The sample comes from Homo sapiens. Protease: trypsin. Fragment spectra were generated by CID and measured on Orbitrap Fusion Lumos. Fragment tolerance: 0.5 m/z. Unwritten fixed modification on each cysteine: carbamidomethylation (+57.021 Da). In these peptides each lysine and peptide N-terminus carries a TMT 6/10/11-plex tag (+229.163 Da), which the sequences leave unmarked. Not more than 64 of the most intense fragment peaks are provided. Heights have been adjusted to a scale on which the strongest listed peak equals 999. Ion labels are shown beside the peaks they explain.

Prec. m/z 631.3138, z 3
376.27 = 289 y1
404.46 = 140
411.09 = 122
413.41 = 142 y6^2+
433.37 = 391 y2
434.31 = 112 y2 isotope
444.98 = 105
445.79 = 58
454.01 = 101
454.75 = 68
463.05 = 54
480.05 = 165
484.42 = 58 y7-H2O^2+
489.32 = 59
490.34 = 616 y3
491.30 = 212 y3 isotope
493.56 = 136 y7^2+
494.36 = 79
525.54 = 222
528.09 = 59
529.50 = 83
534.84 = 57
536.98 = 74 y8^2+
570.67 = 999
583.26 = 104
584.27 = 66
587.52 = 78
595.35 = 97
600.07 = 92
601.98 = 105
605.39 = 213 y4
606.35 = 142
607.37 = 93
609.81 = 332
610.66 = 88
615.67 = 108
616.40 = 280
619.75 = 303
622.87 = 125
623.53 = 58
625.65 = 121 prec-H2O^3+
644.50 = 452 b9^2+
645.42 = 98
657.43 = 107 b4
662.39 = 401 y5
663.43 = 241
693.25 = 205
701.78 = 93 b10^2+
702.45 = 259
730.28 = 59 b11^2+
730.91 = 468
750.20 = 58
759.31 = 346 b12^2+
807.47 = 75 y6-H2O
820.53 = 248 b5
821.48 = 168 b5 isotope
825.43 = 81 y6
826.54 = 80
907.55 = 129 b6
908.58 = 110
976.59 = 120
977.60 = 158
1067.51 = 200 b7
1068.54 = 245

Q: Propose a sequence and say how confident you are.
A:
1. LGEQYSCYGDGGK (0.99)

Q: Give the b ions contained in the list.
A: b4, b5, b6, b7, b9, b10, b11 and b12.